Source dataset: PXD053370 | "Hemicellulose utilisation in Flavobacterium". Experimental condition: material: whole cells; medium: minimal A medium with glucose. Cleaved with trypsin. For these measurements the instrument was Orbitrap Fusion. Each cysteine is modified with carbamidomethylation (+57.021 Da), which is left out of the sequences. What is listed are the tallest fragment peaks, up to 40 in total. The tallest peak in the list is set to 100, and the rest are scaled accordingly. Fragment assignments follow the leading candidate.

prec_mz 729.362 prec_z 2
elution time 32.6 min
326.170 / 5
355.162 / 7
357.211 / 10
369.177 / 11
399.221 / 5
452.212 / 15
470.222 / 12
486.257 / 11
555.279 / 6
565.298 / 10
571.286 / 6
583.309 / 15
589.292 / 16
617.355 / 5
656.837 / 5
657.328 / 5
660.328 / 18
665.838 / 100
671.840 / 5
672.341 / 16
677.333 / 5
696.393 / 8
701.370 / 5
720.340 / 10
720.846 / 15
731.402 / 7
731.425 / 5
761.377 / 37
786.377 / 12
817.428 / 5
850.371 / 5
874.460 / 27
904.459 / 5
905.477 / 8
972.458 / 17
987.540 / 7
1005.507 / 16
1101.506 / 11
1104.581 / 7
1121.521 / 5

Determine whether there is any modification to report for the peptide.
No modifications to list.

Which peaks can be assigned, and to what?
y4+ at 571.286, y7+ +WNT at 972.458, y8+ +E at 1101.506, y10++ +KL at 671.840, b3+ +DKL at 357.211, b4+ +E at 486.257, b5+ +W at 672.341, b6+ +N at 786.377, p-H2O++ at 720.340, p-NH3++ at 720.846

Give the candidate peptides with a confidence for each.
DKLEWNTNYFK
Chance of being right: 90%

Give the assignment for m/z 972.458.
The identity of the m/z 972.458 peak is y7+: the last 7 residues (WNTNYFK), charge 1+.

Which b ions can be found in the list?
b3, b4, b5 and b6.

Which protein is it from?
2-amino-3-ketobutyrate coenzyme A ligase (kbl, A0ABY0LDL3, Flavobacterium anhuiense), residues 300 to 310.